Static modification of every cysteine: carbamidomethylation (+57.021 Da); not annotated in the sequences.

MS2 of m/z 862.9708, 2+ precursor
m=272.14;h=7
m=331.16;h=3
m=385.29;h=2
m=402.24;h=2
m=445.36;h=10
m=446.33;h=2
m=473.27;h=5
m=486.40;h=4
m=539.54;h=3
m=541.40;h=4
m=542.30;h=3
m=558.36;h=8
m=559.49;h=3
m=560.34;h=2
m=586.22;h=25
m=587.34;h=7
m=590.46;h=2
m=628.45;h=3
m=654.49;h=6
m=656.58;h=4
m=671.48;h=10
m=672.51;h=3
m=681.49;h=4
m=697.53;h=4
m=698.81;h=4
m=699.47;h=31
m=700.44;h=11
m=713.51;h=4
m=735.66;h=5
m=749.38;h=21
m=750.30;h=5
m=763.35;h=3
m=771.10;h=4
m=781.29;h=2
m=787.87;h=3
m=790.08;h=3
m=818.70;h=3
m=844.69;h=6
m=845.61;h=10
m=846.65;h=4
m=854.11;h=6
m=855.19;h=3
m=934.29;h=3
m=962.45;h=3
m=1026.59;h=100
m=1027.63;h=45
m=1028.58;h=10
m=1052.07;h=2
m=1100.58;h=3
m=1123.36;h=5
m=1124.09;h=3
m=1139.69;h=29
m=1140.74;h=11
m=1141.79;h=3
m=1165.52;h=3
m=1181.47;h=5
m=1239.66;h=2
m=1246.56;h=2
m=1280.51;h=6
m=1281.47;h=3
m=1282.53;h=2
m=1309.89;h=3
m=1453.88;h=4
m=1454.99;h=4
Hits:
* LAACGIIPTNDITLPR: 0.99
Mods: only the fixed ones
Formula: C75H129N21O23S
Calculated mass: 1723.9291 Da
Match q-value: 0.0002
Protein match: GTP-binding protein, putative (Tb09.211.0810, Q38E75)
Protein's organism: Trypanosoma brucei
Stretches of unproven order: L1-A2, A3-C4, P8-I12, P15-R16
Annotation: 272.14: y2 | 385.29: y3 | 445.36: a5 | 473.27: b5 | 486.40: y4 | 558.36: a6 | 586.22: b6 | 587.34: b6 13C | 671.48: a7 | 681.49: b7-H2O | 699.47: b7 | 700.44: b7 13C | 771.10: y14 2+ | 854.11: p-H2O 2+ | 1026.59: y9 | 1027.63: y9 13C | 1139.69: y10 | 1140.74: y10 13C | 1239.66: b12 | 1309.89: y12 | 1453.88: b14 | 1454.99: b14 13C

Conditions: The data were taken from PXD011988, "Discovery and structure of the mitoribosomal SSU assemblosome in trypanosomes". The sample derives from Trypanosoma brucei brucei TREU927. The peptides come from proteins digested with trypsin. Note that the instrument was LTQ Orbitrap Elite. Low-resolution MS/MS; allow 0.5 m/z on fragment masses.